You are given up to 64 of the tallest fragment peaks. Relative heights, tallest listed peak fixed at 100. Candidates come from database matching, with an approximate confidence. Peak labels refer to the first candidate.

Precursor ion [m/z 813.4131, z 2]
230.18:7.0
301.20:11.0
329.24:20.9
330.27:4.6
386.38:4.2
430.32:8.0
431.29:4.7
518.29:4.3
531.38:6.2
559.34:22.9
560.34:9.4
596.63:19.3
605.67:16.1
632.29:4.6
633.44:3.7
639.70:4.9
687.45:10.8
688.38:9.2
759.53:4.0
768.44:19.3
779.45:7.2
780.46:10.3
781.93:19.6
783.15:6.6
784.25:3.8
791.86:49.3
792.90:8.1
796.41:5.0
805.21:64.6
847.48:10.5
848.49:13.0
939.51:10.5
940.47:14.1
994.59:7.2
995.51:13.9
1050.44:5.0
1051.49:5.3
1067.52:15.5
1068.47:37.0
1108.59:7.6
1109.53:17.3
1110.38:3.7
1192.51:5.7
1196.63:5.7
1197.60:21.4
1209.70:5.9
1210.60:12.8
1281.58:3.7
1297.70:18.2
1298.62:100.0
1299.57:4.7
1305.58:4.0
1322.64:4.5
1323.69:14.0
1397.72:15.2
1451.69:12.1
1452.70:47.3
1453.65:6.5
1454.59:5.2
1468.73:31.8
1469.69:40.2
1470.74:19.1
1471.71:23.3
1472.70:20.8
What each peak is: y4 (518.29); y5 (632.29); y6 (779.45); y7 (939.51); y8 (1067.52); y9 (1196.63); y10 (1297.70); b1 (329.24); b2 (430.32); b3 (559.34); b4 (687.45); b5 (847.48); b6 (994.59); b7 (1108.59); b8 (1209.70); b9 (1322.64); b10 (1451.69); y8-NH3 (1050.44); b8-NH3 (1192.51); b9-NH3 (1305.58); a1 (301.20); a3 (531.38); b3 13C (560.34)
Interpretation: [+229.1629]-VTEQC[+57.0215]FNTLER
Confidence: almost certain
Formula: C66[13C]4H113N18[15N]O23S
Precursor error: +2.1 ppm
Intensity explained: 23%
Backbone bonds with an ion: 10 of 10
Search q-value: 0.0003
Protein: Integrator complex subunit 10 (INTS10, Q9NVR2)
Species: Homo sapiens
Order not shown by the fragments: none

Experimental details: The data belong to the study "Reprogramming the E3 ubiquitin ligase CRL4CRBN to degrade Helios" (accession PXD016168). Source organism: Homo sapiens. Conditions of this sample: run type: fraction series; strain: Jurkat; material: cells; health: T-cell acute lymphoblastic leukemia cell line; time: 4 hours; tmt channels: vehicle (DMSO) x3, ALV1 1 µM, ALV2 1 µM; fraction: 7. Cleaved with trypsin. Spectra were recorded on Orbitrap Fusion Lumos using CID fragmentation. Fragment m/z values are accurate only to about 0.5.